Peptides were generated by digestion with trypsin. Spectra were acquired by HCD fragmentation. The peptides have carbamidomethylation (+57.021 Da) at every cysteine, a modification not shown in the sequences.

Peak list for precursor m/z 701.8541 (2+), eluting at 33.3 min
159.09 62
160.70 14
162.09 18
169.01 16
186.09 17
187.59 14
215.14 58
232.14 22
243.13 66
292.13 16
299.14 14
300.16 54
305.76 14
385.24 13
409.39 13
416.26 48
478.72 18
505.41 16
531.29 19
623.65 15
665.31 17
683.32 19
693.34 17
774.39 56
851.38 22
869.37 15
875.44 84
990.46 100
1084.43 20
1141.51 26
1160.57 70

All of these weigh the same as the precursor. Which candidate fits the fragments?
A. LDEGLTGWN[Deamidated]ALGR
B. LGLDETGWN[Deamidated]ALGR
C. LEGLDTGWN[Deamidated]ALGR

It's C: LEGLDTGWN[Deamidated]ALGR. b and y ions matched in the spectrum: 5 for A, 5 for B and 9 for C.

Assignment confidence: 0.99
Assignments: 159.09 imm. W, 215.14 a2, 232.14 y2, 243.13 b2, 300.16 b3, 416.26 y4, 531.29 y5, 693.34 p-NH3^2, 774.39 y7, 875.44 y8, 990.46 y9, 1160.57 y11